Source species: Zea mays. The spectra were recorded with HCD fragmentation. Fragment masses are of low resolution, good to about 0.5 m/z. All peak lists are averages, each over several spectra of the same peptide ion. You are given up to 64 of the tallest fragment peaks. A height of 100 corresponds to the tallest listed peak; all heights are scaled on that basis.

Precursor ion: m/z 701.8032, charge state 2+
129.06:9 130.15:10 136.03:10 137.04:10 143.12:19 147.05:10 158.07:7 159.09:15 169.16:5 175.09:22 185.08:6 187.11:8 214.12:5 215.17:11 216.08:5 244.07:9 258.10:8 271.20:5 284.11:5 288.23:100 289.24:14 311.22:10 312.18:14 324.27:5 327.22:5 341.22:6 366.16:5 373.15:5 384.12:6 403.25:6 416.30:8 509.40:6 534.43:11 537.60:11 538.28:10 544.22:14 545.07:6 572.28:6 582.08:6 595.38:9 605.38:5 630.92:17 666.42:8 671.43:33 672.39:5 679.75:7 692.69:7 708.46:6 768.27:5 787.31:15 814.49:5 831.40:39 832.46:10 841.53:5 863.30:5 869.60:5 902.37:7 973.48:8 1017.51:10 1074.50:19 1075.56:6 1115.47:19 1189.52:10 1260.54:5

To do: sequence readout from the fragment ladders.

Since the precursor at m/z 701.8032 has charge 2+, its neutral mass is 1401.592 Da.

y series, read from the C-terminus, beginning at water plus a proton (19.018):
y1 175.09: +156.07 = R
y2 288.23: +113.14 = L/I
y3 403.25: +115.02 = D
y4 534.43: +131.18 = M
y5 671.43: +137.00 = H
y? 831.40: +159.97 = a gap that could be C + G
y? 1017.51: +186.11 = W
y? 1074.50: +56.99 = G
y? 1189.52: +115.02 = D
y? 1260.54: +71.02 = A
From: last y ion; to: whole peptide (MH+); difference: 142.06 = maybe A + A

b ions in order from the N-terminus, measured from a proton (1.007):
b2 143.12: +142.11 = maybe A + A
b3 214.12: +71.00 = A
b? 572.28: +358.16 = a stretch of undetermined residues
b? 1115.47: +543.19 = a stretch of undetermined residues
Whole peptide (MH+, less water) minus the last b ion: 269.12 = a gap that could be L/I + R

These steps get as far as [142.11 Da]ADGW[159.97 Da]HMDLR, leaving the gaps open. I and L are not distinguished.

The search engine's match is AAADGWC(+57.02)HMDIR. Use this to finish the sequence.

142.11 Da is AA, whose residues add up to 142.074.
159.97 Da is C(+57.02), whose residues add up to 160.031.
The whole peptide comes to 1401.592 Da, against 1401.592 measured.

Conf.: firm, 99%
Assignments: 143.12 -> b(2), 158.07 -> y(1)-NH3, 159.09 -> imm(W), 175.09 -> y(1), 214.12 -> b(3), 271.20 -> y(2)-NH3, 288.23 -> y(2), 311.22 -> b(4)-H2O, 312.18 -> b(4)-NH3, 403.25 -> y(3), 416.30 -> y(6) 2+, 509.40 -> y(7) 2+, 534.43 -> y(4), 572.28 -> b(6), 595.38 -> y(9) 2+, 630.92 -> y(10) 2+, 666.42 -> y(11) 2+, 671.43 -> y(5), 672.39 -> y(5) isotope, 831.40 -> y(6), 832.46 -> y(6) isotope, 1017.51 -> y(7), 1074.50 -> y(8), 1075.56 -> y(8) isotope, 1115.47 -> b(10), 1189.52 -> y(9), 1260.54 -> y(10)